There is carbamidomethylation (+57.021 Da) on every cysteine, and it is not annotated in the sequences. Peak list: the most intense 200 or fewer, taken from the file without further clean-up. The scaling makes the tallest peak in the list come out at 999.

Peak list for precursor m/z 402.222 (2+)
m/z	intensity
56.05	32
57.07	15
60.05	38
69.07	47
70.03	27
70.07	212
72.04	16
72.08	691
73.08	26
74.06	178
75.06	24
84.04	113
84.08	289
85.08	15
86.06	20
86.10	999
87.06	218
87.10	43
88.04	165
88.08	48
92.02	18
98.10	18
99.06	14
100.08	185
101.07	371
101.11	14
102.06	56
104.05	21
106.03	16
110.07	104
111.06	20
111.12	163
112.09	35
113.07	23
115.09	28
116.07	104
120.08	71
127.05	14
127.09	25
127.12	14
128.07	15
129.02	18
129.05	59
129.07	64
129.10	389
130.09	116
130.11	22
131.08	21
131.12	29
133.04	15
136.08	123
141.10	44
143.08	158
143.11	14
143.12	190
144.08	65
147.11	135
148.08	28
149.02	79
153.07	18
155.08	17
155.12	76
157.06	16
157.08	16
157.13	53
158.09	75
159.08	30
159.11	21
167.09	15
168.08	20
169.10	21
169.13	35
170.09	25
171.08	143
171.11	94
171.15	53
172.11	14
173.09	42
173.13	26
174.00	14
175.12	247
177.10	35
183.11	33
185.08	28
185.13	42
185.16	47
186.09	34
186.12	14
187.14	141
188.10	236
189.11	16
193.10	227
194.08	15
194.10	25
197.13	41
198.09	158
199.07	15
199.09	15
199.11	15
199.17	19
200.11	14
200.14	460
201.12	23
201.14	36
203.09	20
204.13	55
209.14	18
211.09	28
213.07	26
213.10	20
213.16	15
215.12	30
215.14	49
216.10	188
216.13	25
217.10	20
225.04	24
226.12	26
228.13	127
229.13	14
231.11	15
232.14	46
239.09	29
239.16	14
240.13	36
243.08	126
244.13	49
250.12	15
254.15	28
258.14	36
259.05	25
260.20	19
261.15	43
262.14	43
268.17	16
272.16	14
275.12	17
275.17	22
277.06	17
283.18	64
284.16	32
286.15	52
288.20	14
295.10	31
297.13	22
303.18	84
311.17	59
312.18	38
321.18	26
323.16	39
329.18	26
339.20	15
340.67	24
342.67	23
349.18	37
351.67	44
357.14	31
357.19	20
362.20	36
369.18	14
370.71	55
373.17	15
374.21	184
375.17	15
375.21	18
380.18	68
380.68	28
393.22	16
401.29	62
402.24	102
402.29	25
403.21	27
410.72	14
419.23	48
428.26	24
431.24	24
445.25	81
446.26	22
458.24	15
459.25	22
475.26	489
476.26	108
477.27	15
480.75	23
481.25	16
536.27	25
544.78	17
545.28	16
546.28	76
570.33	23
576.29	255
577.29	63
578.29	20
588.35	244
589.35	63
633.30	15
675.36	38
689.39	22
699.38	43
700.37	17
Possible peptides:
1. NTITAAGR (confidence 99%)
Mods: none | Molecular formula: C32H58N12O12 | Calculated monoisotopic mass: 802.4297 Da | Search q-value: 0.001 | Measured neutral mass: 802.429 Da | Cleavage: one end was not made by the enzyme
Labelled peaks: 74.06 = immonium T; 86.10 = immonium L/I; 87.06 = a1; 87.10 = immonium L/I M+1; 112.09 = immonium R-NH3; 158.09 = y1-NH3; 175.12 = y1; 188.10 = a2; 189.11 = a2 M+1; 198.09 = b2-H2O; 199.07 = b2-NH3; 199.09 = b2-H2O M+1; 215.12 = y2-NH3; 216.10 = b2; 217.10 = b2 M+1; 226.12 = int. TAA-H2O; 232.14 = y2; 244.13 = int. TAA; 286.15 = y3-NH3; 303.18 = y3; 311.17 = b3-H2O; 329.18 = b3; 357.19 = y4-NH3; 374.21 = y4; 375.21 = y4 M+1; 393.22 = precursor-H2O^2; 458.24 = y5-NH3; 475.26 = y5; 476.26 = y5 M+1; 477.27 = y5 M+2; 570.33 = y6-H2O; 588.35 = y6; 589.35 = y6 M+1; 689.39 = y7

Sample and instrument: The sample: material: liver. The digestion used trypsin. Acquired with HCD fragmentation.